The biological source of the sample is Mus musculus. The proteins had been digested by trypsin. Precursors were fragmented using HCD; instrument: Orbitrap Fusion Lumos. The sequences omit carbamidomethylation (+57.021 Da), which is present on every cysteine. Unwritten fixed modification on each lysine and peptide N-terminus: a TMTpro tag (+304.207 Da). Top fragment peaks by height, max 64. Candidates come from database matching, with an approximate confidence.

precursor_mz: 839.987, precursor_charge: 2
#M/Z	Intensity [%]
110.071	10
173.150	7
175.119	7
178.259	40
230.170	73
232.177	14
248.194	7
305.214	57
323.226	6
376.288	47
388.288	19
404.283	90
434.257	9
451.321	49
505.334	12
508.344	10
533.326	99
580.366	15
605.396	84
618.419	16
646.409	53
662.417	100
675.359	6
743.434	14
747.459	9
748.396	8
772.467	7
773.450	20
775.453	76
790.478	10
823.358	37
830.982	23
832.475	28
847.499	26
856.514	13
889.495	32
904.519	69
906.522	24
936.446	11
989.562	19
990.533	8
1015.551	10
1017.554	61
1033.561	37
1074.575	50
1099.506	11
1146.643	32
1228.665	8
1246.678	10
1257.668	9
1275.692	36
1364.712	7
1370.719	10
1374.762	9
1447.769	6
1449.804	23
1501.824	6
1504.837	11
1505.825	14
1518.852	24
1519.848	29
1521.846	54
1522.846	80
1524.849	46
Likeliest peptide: VELEGGQGPGK [99%]
Mods: only the fixed ones
Chemical formula: C61[13C]14H125N15[15N]4O23
Monoisotopic mass: 1677.9547 Da
Intensity explained: 63%
Bond coverage: 10 of 10
Protein: Integrin alpha-7 (Itga7, Q61738)
Species: Mus musculus
Residues whose order the peaks leave open: none
Peak annotations:
305.214  whole tag
376.288  a1
404.283  b1
451.321  y1
505.334  a2
508.344  y2
533.326  b2
605.396  y3
618.419  a3
646.409  b3
662.417  y4
747.459  a4
773.450  y5-NH3
775.453  b4
790.478  y5
830.982  p-H2O++
832.475  b5
847.499  y6
889.495  b6
904.519  y7
989.562  a7
1015.551  y8-H2O
1017.554  b7
1033.561  y8
1074.575  b8
1146.643  y9
1257.668  y10-H2O
1275.692  y10